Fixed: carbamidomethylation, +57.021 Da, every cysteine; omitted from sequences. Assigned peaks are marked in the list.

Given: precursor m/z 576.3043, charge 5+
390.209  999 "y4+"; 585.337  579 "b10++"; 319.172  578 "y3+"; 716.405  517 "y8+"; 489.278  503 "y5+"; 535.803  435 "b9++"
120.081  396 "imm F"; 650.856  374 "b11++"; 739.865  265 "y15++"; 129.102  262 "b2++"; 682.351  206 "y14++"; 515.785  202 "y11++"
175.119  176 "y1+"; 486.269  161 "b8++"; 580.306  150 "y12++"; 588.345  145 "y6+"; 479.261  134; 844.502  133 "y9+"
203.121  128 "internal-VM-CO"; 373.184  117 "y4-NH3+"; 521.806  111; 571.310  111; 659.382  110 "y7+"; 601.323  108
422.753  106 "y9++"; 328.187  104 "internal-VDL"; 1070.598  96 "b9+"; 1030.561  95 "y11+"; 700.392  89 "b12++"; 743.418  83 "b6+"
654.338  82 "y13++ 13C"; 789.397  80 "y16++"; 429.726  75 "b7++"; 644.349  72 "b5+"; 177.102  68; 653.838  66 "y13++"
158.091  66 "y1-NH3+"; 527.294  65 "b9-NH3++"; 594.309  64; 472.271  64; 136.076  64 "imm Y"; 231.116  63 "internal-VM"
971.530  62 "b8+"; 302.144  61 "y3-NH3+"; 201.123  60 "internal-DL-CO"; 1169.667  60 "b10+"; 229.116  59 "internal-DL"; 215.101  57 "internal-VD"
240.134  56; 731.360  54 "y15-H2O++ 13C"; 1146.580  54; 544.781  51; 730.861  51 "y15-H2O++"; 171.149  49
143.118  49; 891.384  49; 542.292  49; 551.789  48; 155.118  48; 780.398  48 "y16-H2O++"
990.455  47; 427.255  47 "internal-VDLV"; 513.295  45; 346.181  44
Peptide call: KKYSHVDLVVMVDGFEGEKGAVVAGSR - 99%
PTMs: none
Chemical formula: C127H205N35O39S
Calculated mass: 2876.4855 Da
Precursor error: -0.1 ppm
Backbone bonds with an ion: 21 of 26
From protein: Serine--tRNA ligase, cytoplasmic (SARS1, P49591)
Protein positions: 166-192
Protein's organism: Homo sapiens

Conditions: The origin of the sample is Homo sapiens. Protease: trypsin. The method of fragmentation was HCD.